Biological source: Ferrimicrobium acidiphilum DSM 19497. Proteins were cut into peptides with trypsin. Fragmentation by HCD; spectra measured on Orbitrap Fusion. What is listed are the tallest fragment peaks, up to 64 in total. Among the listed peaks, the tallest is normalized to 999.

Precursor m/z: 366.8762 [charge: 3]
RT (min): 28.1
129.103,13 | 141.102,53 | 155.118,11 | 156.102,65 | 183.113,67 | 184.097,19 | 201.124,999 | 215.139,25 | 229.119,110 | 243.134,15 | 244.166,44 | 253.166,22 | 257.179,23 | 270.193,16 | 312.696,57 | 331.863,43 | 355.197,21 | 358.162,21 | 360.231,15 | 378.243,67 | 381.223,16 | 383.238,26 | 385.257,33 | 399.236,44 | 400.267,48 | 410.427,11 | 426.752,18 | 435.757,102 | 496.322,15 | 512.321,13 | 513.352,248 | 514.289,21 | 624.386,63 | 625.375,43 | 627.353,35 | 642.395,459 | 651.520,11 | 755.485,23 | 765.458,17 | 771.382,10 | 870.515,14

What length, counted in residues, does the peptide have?
9 residues in total.

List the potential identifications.
* DIDLELRPK, probability 99%

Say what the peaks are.
129.103: y(1)-H2O, 201.124: a(2), 215.139: internal LE-CO, 229.119: b(2), 243.134: internal LE, 244.166: y(2), 257.179: y(4)++, 270.193: internal LR, 312.696: y(5)-H2O++, 358.162: internal DLE, 378.243: y(6)++, 381.223: internal ELR-H2O, 383.238: y(3)-NH3, 399.236: internal ELR, 400.267: y(3), 426.752: y(7)-H2O++, 435.757: y(7)++, 496.322: y(4)-NH3, 512.321: internal LELR, 513.352: y(4), 624.386: y(5)-H2O, 642.395: y(5), 755.485: y(6)

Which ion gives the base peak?
Peak m/z 201.124 -> a(2): the first 2 residues (DI), charge 1+, minus CO.

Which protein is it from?
1-(5-phosphoribosyl)-5-[(5-phosphoribosylamino)methylideneamino] imidazole-4-carboxamide isomerase (priA2, A0A0D8FS38), residues 118 to 126.

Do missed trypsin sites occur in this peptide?
No missed sites.

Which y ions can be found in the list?
y2, y3, y4, y5, y6 and y7.